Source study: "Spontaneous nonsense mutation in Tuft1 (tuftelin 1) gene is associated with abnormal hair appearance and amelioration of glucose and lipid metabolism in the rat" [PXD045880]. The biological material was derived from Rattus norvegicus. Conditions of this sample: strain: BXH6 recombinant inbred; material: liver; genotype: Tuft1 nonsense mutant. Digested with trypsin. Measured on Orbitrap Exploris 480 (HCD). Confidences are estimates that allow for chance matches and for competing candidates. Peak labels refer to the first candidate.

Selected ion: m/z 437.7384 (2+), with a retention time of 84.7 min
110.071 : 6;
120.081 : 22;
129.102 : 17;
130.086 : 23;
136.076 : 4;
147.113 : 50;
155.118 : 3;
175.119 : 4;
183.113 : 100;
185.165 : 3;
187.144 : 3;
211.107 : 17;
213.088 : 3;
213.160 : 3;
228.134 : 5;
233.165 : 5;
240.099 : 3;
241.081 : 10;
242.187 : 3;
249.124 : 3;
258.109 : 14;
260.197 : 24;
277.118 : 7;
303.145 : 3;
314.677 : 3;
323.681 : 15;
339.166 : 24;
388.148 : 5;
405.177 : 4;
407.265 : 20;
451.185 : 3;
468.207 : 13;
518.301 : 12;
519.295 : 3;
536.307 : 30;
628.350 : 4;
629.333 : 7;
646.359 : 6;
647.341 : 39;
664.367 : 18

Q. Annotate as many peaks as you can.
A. {"147.113": "y1", "260.197": "y2", "407.265": "y3", "536.307": "y4", "664.367": "y5", "211.107": "b2", "339.166": "b3", "468.207": "b4", "129.102": "y1-H2O", "130.086": "y1-NH3", "242.187": "y2-H2O", "518.301": "y4-H2O", "646.359": "y5-H2O", "647.341": "y5-NH3", "323.681": "y5-H2O++", "451.185": "b4-NH3", "183.113": "a2", "228.134": "internal VQ", "240.099": "internal QE-H2O", "249.124": "internal EF-CO", "258.109": "internal QE", "277.118": "internal EF", "405.177": "internal QEF", "120.081": "immonium F"}

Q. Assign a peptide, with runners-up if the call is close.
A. [Gln->pyro-Glu]-QVQEFLK
Match probability: 99%

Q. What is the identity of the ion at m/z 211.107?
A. The ion b2 accounts for m/z 211.107: the first 2 residues (QV), charge 1+.

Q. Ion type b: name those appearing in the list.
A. b2, b3 and b4.

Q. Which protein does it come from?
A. Protein disulfide-isomerase A4 (Pdia4, P38659), residues 293 to 299.

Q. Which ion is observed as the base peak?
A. m/z 183.113 is identified as a2, representing the first 2 residues (QV), charge 1+, minus CO.